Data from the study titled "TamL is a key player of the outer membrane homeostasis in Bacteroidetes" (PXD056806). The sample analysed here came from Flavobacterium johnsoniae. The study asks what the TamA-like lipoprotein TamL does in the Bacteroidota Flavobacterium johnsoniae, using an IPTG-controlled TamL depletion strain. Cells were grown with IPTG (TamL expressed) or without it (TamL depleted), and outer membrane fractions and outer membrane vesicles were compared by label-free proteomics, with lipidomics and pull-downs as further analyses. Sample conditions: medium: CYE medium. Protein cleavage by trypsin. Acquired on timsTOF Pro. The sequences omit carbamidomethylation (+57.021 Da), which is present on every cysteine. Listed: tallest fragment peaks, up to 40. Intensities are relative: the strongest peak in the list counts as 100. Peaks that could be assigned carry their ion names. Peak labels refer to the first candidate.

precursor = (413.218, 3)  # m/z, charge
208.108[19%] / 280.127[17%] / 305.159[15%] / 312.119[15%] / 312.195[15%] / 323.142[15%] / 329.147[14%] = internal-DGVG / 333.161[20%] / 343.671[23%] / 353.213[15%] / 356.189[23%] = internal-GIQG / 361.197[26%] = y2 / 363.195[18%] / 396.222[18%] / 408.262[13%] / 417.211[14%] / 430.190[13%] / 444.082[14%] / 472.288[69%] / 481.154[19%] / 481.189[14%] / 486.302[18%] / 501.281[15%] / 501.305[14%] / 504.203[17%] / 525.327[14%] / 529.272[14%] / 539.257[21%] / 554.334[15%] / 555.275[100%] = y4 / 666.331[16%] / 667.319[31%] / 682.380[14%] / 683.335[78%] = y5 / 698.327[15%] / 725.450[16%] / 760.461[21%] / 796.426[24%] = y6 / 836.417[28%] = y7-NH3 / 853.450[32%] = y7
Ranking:
#1 IDGVGIQGHWR: 98%
Modified residues: none | Calculated monoisotopic mass: 1236.6364 Da | Protein: Beta-xylanase (SAMN05444388_12214, A0A1M5W1K5) | Position in protein: 221-231 | Precursor neutral mass: 1236.632 Da | Residues whose order the peaks leave open: I1-V4, G8-H9, W10-R11